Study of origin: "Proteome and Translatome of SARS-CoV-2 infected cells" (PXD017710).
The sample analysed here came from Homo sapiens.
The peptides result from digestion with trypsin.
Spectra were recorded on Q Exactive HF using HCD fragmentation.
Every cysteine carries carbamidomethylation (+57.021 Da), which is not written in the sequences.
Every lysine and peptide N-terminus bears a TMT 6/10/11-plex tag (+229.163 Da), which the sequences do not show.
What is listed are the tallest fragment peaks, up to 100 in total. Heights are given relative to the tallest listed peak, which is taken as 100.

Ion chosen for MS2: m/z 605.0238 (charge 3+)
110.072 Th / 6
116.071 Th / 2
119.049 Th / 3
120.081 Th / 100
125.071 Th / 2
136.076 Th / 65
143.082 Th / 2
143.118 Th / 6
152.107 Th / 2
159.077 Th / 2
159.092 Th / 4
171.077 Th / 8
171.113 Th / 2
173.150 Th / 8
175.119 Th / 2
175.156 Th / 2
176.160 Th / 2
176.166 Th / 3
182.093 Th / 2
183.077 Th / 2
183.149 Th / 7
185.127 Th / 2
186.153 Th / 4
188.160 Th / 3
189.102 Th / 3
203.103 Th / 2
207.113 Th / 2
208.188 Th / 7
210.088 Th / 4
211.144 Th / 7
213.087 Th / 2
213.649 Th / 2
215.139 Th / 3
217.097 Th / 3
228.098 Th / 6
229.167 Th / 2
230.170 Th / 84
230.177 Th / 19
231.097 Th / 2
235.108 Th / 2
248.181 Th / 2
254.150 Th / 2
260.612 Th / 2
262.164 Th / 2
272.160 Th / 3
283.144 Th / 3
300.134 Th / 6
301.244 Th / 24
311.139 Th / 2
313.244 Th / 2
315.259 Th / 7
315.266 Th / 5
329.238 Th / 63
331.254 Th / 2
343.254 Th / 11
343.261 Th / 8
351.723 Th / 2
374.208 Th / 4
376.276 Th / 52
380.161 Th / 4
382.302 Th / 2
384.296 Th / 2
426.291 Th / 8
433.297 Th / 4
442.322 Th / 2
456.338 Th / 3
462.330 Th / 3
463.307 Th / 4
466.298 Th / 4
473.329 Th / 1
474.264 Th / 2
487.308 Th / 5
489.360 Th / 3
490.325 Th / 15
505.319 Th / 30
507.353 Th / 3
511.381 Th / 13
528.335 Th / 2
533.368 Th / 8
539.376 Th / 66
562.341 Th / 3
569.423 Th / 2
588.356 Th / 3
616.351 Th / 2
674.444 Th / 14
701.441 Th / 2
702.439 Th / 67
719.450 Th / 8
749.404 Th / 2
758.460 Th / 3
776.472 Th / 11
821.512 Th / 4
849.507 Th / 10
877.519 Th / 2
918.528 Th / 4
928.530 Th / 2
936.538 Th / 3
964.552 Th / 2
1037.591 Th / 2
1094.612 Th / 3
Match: VPIYFSTGLTEK
Confidence: 0.99
Other candidates: n/a
Molecular formula: C80[13C]8H139N15[15N]2O23
Calculated mass: 1812.0439 Da
Precursor mass error: +3.1 ppm
Bonds covered: 10 of 11
Order taken from the database: L9-T10
What each peak is: 120.08 imm(F), 136.08 imm(Y), 143.12 internal GL-CO, 159.08 internal TG, 171.11 internal GL, 183.15 internal PI-CO, 203.10 internal TE-CO, 207.11 internal FS-CO, 211.14 internal PI, 213.09 internal TE-H2O, 215.14 internal LT, 217.10 internal FS-H2O, 230.17 cleaved tag, 231.10 internal TE, 235.11 internal FS, 254.15 internal TGL-H2O, 272.16 internal TGL, 283.14 internal YF-CO, 301.24 a1, 311.14 internal YF, 329.24 b1, 374.21 internal PIY, 376.28 y1, 426.29 b2, 474.26 y7-NH3++, 487.31 y2-H2O, 505.32 y2, 511.38 a3, 539.38 b3, 588.36 y3-H2O, 674.44 a4, 701.44 y4-H2O, 702.44 b4, 719.45 y4, 758.46 y5-H2O, 776.47 y5, 821.51 a5, 849.51 b5, 877.52 y6, 918.53 b6-H2O, 936.54 b6, 964.55 y7, 1037.59 b7, 1094.61 b8